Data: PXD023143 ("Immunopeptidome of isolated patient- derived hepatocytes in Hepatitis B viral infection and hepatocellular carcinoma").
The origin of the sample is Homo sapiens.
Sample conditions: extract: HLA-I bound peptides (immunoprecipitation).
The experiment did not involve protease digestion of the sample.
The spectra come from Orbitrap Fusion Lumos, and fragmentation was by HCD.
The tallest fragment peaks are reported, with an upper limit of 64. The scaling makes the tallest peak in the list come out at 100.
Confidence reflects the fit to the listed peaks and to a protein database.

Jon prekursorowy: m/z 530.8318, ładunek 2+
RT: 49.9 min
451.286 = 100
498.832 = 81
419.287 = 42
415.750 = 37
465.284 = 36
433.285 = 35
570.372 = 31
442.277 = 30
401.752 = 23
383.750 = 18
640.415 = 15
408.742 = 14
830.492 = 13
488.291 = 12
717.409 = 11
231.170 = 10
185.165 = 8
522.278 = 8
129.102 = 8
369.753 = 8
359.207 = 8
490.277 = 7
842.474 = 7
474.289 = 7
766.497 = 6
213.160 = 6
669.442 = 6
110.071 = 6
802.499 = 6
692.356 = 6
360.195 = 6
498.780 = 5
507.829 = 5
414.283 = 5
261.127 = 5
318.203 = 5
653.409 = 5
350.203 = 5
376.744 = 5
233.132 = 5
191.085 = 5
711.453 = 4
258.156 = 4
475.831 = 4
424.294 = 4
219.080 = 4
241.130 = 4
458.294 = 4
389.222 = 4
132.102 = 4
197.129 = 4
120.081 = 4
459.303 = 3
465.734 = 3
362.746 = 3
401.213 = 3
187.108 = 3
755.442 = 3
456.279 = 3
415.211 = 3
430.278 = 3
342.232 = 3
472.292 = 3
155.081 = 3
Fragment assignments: 498.832 -> precursor-CH4SO++, 415.750 -> b_7++, 465.284 -> b_8++, 570.372 -> b_5+, 442.277 -> b_4+, 830.492 -> b_7+, 488.291 -> KM(ox)LV internal, 717.409 -> b_6+, 231.170 -> y_2+, 359.207 -> b_6++, 766.497 -> b_7-CH4SO+, 213.160 -> y_2-H2O+, 802.499 -> a_7+, 360.195 -> M(ox)LV internal, 414.283 -> a_4+, 653.409 -> b_6-CH4SO+, 350.203 -> b_6-H2O++, 258.156 -> b_2+, 241.130 -> b_2-NH3+, 389.222 -> IKM(ox) internal, 132.102 -> y_1+, 456.279 -> b_8-H2O++
Leading candidate: TRAIKM(ox)LVL, very strong, 99%
Calculated mass: 1059.6474 Da | Precursor error: +1.5 ppm | Bonds covered: 6 of 8 | Source protein: Eukaryotic initiation factor 4A-III (EIF4A3, P38919) | Species: Homo sapiens | Measured neutral mass: 1059.649 Da | Residues the ladder does not order: T1-R2, A3-I4
Likely co-fragmented peptide: M(ox)ASDPLGVVR (2+), giving 219.080 -> b_2+, 430.278 -> y_4+, 640.415 -> y_6+, 755.442 -> y_7+, 842.474 -> y_8+